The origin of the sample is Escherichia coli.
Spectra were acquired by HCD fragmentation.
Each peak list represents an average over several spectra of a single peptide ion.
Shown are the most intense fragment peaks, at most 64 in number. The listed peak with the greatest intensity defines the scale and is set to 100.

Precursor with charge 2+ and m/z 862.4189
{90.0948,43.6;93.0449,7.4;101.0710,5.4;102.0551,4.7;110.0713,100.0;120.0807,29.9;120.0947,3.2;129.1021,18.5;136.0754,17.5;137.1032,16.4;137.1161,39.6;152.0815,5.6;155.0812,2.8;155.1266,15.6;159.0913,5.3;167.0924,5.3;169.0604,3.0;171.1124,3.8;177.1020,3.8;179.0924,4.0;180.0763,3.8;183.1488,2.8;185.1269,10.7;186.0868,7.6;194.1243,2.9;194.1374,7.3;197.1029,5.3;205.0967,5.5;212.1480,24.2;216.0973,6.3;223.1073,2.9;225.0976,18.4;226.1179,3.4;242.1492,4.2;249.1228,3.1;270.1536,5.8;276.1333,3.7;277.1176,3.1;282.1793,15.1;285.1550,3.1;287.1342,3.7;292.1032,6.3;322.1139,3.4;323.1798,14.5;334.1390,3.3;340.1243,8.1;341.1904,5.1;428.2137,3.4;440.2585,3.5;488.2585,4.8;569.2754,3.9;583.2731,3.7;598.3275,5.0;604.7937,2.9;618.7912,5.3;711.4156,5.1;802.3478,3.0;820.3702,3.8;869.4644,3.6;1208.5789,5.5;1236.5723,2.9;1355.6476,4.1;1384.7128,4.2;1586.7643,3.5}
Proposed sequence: HSDWQR[Label:13C(6)15N(4)]PTFAFEGK[Label:13C(6)15N(2)]
Confidence: 99%
Modified residues: a heavy SILAC label on R6 and a heavy SILAC label on K14
Chemical formula: C66[13C]12H108N16[15N]6O22
Theoretical neutral mass: 1722.8233 Da
Intensity explained: 56%
Protein match: Ribonuclease E (rne, P21513)
Annotation: 101.07 = immonium Q | 102.06 = immonium E | 110.07 = immonium H | 120.08 = immonium F | 137.12 = y(1)-H2O | 155.13 = y(1) | 159.09 = immonium W | 194.14 = y(2)-H2O | 197.10 = a(2) | 212.15 = y(2) | 225.10 = b(2) | 249.12 = TF internal | 277.12 = FE internal | 322.11 = b(3)-H2O | 323.18 = y(3)-H2O | 334.14 = FEG internal | 340.12 = b(3) | 341.19 = y(3) | 488.26 = y(4) | 583.27 = b(9)++ | 618.79 = b(10)++ | 820.37 = b(6) | 1208.58 = a(10) | 1236.57 = b(10) | 1384.71 = y(11) | 1586.76 = y(13)